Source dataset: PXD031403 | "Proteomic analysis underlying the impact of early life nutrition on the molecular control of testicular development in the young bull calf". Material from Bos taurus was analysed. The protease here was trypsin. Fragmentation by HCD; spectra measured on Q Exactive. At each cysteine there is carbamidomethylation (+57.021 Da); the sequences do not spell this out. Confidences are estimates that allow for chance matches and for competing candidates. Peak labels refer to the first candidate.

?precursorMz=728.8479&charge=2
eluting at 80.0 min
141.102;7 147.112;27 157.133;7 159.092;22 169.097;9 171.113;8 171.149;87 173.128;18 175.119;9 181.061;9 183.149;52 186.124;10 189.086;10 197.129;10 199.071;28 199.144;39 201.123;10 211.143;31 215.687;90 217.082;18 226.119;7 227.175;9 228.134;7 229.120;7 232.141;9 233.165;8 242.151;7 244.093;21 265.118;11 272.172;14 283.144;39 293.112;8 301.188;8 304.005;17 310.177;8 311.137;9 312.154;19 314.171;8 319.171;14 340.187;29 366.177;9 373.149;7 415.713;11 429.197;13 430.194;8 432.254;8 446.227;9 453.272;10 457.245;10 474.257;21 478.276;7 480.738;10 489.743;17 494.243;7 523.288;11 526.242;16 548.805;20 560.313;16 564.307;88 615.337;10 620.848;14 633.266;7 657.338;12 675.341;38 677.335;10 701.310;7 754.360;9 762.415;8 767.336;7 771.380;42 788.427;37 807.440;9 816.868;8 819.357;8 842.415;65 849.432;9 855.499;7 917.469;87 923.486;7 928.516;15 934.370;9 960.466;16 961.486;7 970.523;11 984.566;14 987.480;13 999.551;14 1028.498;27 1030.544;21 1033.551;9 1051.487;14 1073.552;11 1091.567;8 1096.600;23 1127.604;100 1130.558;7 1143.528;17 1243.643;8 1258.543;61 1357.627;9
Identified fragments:
147.112,y(1) +K
560.313,y(5)
657.338,y(6) +D(-18.01)
771.380,y(7) +N
842.415,y(8) +A
1028.498,y(9) +W
1143.528,y(10) +D
1258.543,y(11) +D
1357.627,y(12) +V
199.144,b(2) +VV
314.171,b(3) +D
429.197,b(4) +D
754.360,y(7)-NH3
171.149,a(2)
373.149,internal DWA
159.092,immonium W
Rank 1: VVDDWAND(-18.01)GWGLK
Reliability: fairly high
Molecular formula: C67H93N17O20; Theoretical neutral mass: 1455.6783 Da; Backbone bonds with an ion: 9 of 12; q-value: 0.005; Protein: Calnexin (CANX, A7Z066); Position in protein: 447-459; Precursor neutral mass: 1455.681 Da; Residues the ladder does not order: G9-L12